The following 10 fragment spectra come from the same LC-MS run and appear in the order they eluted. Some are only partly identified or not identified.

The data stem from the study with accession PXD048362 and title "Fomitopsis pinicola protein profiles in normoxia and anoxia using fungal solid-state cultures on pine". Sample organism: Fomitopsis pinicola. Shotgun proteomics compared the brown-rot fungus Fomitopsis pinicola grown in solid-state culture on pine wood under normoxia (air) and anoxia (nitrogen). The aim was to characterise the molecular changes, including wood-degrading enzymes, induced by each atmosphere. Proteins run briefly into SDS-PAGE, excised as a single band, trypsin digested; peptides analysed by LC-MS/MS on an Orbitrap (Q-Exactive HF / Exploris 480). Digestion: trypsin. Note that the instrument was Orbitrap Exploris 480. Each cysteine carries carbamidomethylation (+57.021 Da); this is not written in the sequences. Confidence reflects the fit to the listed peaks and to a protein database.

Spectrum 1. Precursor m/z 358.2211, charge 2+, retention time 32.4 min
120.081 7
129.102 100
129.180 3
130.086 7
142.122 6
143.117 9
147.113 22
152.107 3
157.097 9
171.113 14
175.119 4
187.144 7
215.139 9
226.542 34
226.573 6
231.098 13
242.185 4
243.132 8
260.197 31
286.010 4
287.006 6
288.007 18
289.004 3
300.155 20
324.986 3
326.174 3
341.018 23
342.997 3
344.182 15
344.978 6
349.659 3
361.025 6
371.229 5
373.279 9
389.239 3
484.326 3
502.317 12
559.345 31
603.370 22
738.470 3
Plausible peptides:
1. GVGIELK	fairly high, 85%
2. none of these	very low, 15%
Backbone bonds with an ion: 4 of 6; Protein: Aspartate aminotransferase (FOMPIDRAFT_1021172, S8EM07); Neutral mass: 714.428 Da
Labelled peaks: y1 +K at 147.11 | y2 +L at 260.20 | y3 +E at 389.24 | y5 +GI at 559.35 | b2 +GV at 157.10 | y1-NH3 at 130.09 | y2-H2O at 242.19 | y3-H2O at 371.23 | a2 at 129.10 | internal-GI-CO at 143.12 | internal-GI at 171.11 | internal-IE-CO at 215.14 | internal-IE at 243.13 | internal-GIE at 300.16

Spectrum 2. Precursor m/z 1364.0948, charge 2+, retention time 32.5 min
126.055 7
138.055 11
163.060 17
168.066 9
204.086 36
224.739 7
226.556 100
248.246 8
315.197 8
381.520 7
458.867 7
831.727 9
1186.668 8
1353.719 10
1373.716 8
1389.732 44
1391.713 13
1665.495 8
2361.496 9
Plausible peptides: unassigned
Neutral mass: 2726.175 Da

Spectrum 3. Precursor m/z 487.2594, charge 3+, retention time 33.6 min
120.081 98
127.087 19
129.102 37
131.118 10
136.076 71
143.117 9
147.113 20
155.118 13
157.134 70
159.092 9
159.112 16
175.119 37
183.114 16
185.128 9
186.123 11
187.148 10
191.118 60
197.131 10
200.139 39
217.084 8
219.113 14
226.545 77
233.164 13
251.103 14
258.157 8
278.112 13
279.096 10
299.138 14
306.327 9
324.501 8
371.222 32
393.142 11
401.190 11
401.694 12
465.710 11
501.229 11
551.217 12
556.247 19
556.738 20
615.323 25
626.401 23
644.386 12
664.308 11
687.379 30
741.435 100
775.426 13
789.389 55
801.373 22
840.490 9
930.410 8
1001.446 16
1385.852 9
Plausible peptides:
1. NLDYNVPGGKLNR	medium, 75%
2. none of these	very low, 25%
Neutral mass: 1458.756 Da
Labelled peaks: y1 +R at 175.12 | y6 at 644.39 | y7 +P at 741.44 | y7 2+ at 371.22 | a2 at 200.14 | internal-DYN at 393.14 | imm Y at 136.08

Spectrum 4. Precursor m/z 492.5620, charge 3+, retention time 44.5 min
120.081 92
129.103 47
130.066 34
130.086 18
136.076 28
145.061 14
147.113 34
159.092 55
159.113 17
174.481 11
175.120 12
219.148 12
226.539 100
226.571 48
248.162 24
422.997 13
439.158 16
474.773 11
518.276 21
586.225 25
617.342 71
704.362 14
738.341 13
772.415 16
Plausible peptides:
1. HGEDFWSVYAHK	high, 98%
Backbone bonds with an ion: 5 of 11; Protein: Phosphoglycerate mutase-like protein (FOMPIDRAFT_1030641, S8E9J0); Neutral mass: 1474.664 Da
Labelled peaks: y1 +K at 147.11 | y4 +YAH at 518.28 | y5 +V at 617.34 | b4 at 439.16 | b5 +F at 586.23 | y1-H2O at 129.10 | y1-NH3 at 130.09 | parent 2+ at 738.34 | imm F at 120.08 | imm Y at 136.08 | imm W at 159.09

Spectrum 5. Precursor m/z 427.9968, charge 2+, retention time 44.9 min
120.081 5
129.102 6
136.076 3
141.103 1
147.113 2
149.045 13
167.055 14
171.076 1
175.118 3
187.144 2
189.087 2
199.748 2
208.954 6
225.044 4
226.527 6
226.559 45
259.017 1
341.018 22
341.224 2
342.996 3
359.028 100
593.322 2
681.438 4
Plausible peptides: unidentified
Neutral mass: 853.979 Da

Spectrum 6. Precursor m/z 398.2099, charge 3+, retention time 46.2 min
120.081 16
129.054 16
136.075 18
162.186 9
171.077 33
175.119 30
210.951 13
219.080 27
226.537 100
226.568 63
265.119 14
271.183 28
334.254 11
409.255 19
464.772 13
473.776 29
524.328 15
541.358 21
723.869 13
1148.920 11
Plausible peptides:
1. DMEYIPLRR	fairly high, 90%
Backbone bonds with an ion: 4 of 8; Protein: Cytochrome P450 (FOMPIDRAFT_1170091, S8DRX1); Neutral mass: 1191.608 Da
Labelled peaks: y1 +R at 175.12 | y4 +PLR at 541.36 | y4 2+ at 271.18 | y6 2+ +YI at 409.26 | y7 2+ +E at 473.78 | y4-NH3 at 524.33 | y7-H2O 2+ at 464.77 | a2 at 219.08 | imm Y at 136.08

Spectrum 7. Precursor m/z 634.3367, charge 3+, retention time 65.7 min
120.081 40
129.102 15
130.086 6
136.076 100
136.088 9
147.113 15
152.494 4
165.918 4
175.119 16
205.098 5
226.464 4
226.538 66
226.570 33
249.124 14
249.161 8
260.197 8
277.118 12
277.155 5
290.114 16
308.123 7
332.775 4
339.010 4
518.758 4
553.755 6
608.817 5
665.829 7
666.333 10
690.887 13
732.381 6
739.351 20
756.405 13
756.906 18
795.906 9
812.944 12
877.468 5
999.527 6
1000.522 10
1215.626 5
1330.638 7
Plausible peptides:
1. FEIMDGAPVRGETIPIR	fairly high, 90%
Backbone bonds with an ion: 5 of 16; Neutral mass: 1899.988 Da
Labelled peaks: y1 +R at 175.12 | y13 2+ at 690.89 | y14 2+ +M at 756.41 | y15 2+ +I at 812.94 | y16 2+ +E at 877.47 | b2 +FE at 277.12 | a2 at 249.12 | imm F at 120.08 | y14 2+ 13C at 756.91

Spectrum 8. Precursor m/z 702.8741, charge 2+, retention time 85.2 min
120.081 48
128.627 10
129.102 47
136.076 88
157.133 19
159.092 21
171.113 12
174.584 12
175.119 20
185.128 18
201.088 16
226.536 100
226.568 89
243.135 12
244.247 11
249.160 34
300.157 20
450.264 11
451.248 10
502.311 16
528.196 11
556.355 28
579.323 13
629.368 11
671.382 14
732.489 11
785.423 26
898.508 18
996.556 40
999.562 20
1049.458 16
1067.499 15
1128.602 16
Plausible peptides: none found
Neutral mass: 1403.734 Da

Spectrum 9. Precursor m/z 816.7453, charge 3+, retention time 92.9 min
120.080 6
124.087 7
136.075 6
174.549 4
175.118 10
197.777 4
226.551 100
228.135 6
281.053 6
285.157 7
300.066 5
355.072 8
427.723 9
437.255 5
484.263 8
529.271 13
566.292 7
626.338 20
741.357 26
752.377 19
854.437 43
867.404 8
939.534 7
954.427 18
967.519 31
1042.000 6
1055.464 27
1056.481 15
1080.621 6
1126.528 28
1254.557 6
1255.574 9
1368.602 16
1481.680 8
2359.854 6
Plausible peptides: no confident match
Neutral mass: 2447.214 Da

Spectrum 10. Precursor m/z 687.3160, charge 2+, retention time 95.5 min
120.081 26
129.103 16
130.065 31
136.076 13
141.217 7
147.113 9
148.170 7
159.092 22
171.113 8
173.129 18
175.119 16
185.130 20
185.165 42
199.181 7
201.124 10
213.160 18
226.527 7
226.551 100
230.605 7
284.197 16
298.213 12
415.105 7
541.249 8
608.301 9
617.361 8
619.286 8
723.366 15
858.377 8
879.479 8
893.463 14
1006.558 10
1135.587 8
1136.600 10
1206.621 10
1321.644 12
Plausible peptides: unidentified
Neutral mass: 1372.617 Da